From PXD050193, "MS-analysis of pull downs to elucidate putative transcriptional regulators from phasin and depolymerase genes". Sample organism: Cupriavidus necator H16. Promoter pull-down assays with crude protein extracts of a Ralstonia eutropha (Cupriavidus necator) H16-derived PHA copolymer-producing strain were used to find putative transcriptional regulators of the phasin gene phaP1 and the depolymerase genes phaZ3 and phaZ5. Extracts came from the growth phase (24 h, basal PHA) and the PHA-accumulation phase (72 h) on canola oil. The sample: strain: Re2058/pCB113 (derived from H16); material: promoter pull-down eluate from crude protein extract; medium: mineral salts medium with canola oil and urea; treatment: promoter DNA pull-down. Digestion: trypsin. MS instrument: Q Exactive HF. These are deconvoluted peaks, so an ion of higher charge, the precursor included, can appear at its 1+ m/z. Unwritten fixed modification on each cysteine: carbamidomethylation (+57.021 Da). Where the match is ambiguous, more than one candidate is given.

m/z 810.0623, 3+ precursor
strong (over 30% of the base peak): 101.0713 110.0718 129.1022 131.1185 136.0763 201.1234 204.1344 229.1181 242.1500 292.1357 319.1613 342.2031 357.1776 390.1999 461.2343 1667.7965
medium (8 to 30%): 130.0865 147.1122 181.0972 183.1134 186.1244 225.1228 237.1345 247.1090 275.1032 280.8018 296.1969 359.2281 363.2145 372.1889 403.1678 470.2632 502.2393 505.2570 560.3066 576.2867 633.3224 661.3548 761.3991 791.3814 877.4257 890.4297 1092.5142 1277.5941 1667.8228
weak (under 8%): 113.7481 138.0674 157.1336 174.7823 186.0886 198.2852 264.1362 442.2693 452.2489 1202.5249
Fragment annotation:
101.0713 → immonium Q
110.0718 → immonium H
129.1022 → y1-H2O
130.0865 → y1-NH3
136.0763 → immonium Y
147.1122 → y1
186.0886 → int NA
186.1244 → y2-H2O
201.1234 → a2
204.1344 → y2
229.1181 → b2
237.1345 → int HV
242.1500 → int LQ
319.1613 → y3
342.2031 → b3
357.1776 → int DLQ
372.1889 → y4-H2O
390.1999 → y4
442.2693 → a4
452.2489 → b4-H2O
461.2343 → y5
470.2632 → b4
560.3066 → y6
576.2867 → int PGHVNA
633.3224 → b5
661.3548 → y7
877.4257 → y9
1092.5142 → y11
1277.5941 → y13
1667.7965 → y17
Best match: LDLQYQPGHVNASQSETVAADGK - very strong
Formula: C103H162N30O38; Calculated mass: 2427.1666 Da; Mass error: -0.6 ppm; Bonds covered: 15 of 22; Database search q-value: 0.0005; Source protein: Nitrous-oxide reductase (nosZ, Q59105); Protein's organism: Cupriavidus necator; Measured neutral mass: 2427.165 Da